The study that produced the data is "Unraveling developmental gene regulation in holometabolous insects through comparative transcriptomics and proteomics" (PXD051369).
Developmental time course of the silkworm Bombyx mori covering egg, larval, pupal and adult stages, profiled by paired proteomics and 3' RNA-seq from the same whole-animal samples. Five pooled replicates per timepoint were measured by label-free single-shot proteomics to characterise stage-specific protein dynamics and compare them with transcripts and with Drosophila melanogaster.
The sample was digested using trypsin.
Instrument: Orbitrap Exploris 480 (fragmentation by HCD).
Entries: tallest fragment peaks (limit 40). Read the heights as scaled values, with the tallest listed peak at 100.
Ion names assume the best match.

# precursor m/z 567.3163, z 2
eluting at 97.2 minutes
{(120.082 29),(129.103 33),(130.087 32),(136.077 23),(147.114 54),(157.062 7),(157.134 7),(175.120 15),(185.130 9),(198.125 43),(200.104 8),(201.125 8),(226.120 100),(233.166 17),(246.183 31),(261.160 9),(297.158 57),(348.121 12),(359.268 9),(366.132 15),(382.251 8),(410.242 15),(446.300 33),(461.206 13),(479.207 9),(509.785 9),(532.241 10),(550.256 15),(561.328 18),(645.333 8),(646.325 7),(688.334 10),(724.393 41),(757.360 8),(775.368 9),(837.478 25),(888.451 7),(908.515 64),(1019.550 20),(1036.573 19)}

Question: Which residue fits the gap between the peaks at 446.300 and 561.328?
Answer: It works out to 115.028, which fits aspartate (D) (residue mass 115.027).

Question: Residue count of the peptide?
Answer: Peptide length = 10 residues.

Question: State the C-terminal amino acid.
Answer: K = lysine.

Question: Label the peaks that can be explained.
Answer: 147.114 is y1 +K, 246.183 is y2 +V, 359.268 is y3 +L, 446.300 is y4 +S, 561.328 is y5 +D, 724.393 is y6 +Y, 837.478 is y7 +I, 908.515 is y8 +A, 1036.573 is y9 +Q, 226.120 is b2 +PQ, 297.158 is b3 +A, 410.242 is b4 +I, 688.334 is b6 +YD, 775.368 is b7 +S, 888.451 is b8 +L, 129.103 is y1-H2O, 130.087 is y1-NH3, 1019.550 is y9-NH3, 509.785 is y9-H2O++, 757.360 is b7-H2O, 198.125 is a2, 157.134 is internal-AI-CO, 185.130 is internal-AI, 200.104 is internal-QA, 201.125 is internal-SL, 348.121 is internal-YDS-H2O, 366.132 is internal-YDS, 136.077 is imm(Y)

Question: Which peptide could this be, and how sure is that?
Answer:
* PQAIYDSLVK	near certain

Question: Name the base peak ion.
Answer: The identity of the m/z 226.120 peak is b2: the first 2 residues (PQ), charge 1+.

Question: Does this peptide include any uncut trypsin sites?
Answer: It has none.

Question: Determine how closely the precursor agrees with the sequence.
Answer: Calculation gives m/z 567.3137, hence an error of +4.6 ppm.